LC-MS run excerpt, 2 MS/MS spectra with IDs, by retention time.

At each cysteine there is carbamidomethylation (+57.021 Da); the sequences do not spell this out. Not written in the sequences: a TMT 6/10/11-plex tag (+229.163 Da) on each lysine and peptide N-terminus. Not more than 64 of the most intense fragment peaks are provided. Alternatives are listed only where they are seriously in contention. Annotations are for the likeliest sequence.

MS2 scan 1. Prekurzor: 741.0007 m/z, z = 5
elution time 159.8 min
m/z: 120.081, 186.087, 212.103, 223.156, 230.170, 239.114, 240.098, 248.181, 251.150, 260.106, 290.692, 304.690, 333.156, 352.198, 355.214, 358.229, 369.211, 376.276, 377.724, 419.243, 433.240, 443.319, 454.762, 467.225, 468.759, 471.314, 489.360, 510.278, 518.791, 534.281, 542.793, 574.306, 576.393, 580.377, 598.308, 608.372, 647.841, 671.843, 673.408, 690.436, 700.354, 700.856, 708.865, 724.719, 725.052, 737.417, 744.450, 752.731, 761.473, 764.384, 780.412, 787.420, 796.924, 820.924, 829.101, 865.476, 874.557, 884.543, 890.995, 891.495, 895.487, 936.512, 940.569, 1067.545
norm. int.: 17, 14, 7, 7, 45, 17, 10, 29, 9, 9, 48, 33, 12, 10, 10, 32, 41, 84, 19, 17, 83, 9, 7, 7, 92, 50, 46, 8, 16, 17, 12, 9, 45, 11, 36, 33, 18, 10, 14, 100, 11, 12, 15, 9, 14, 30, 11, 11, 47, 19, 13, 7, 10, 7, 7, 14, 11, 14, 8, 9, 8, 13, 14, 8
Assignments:
376.28	y1 +K
489.36	y2 +L
576.39	y3 +S
690.44	y4 +N
761.47	y5 +A
874.56	y6 +I
358.23	b1 +Q
471.31	b2 +L
608.37	b3 +H
304.69	b3^2
737.42	b4 +E
369.21	b4^2
865.48	b5 +Q
433.24	b5^2
936.51	b6 +A
468.76	b6^2
1067.55	b7 +M
534.28	b7^2
598.31	b8^2 +Q
671.84	b9^2 +F
700.35	b10^2 +G
764.38	b11^2 +Q
820.92	b12^2 +L
673.41	y4-17
744.45	y5-17
443.32	a2
580.38	a3
186.09	internal GQ
223.16	internal LH-28
239.11	internal TH
251.15	internal LH
260.11	internal MQ
333.16	internal QFG
352.20	internal LTH
467.23	internal THLD
120.08	F immonium
230.17	tag ion
700.86	b10^2 13C
Peptide: QLHEQAMQFGQLLTHLDTTQQM(ox)IANSLK with an M+2 precursor [highly likely]
PTMs: oxidation on M22 | Molecular formula: C155[13C]8H266N42[15N]2O49S2 | Matched intensity: 75% | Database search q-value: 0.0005 | From protein: Dynactin subunit 2 (DCTN2, Q13561) | Measured neutral mass: 3699.967 Da (M+2 peak)

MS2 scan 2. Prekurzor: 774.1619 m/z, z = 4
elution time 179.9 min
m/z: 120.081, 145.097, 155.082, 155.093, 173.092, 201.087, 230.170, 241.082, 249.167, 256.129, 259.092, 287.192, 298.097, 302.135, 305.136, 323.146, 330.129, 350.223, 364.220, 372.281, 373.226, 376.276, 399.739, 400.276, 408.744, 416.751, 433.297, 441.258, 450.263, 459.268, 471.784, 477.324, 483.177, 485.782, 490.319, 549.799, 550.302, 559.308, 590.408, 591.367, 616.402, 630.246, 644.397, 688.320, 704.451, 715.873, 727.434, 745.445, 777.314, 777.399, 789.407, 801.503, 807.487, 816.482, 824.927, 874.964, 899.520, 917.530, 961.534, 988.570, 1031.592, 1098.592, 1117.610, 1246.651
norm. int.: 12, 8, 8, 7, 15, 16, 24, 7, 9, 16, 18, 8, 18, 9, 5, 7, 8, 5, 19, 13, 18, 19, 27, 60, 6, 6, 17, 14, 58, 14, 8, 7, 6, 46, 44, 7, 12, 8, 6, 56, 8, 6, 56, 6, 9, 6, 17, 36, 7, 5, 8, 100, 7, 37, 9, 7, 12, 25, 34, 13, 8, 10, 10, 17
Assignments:
376.28	y1 +K
433.30	y2 +G
490.32	y3 +G
591.37	y4 +T
704.45	y5 +I
801.50	y6 +P
961.53	y7 +C
1098.59	y8 +H
549.80	y8^2
715.87	y11^2 +FGQ
789.41	y12^2 +F
824.93	y13^2 +A
287.19	b1 +G
400.28	b2 +L
644.40	b4 +PF
745.45	b5 +T
816.48	b6 +A
917.53	b7 +T
988.57	b8 +A
1117.61	b9 +E
1246.65	b10 +E
727.43	b5-18
899.52	b7-18
372.28	a2
616.40	a4
145.10	internal TA-28
155.08	internal TA-18
173.09	internal TA
201.09	internal AE
241.08	internal EE-18
259.09	internal EE
298.10	internal HC
302.14	internal TAE
323.15	internal GQH
330.13	internal AEE
483.18	internal GQHC
120.08	F immonium
230.17	tag ion
550.30	y8^2 13C
Peptide: GLPFTATAEEVVAFFGQHCPITGGK with an M+1 precursor [almost certain]
PTMs: only the fixed ones | Molecular formula: C136[13C]8H220N32[15N]2O39S | Matched intensity: 71% | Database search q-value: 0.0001 | From protein: Epithelial splicing regulatory protein 1 (ESRP1, Q6NXG1) | Measured neutral mass: 3092.618 Da (M+1 peak)

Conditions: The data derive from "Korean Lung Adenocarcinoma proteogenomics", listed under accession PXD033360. Sample organism: Homo sapiens. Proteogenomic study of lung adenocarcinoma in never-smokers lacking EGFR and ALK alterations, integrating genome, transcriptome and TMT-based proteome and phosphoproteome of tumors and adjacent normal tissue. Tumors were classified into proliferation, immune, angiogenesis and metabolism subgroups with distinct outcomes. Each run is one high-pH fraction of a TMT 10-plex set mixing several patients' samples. Sample details: material: lung tissue; clinical group: never-smoker lung adenocarcinoma without EGFR or ALK alteration; extract: tryptic peptides, high-pH reversed-phase fraction, global proteome; fraction: 20. Peptides were generated by digestion with trypsin. MS2 spectra: HCD, acquired on Q Exactive.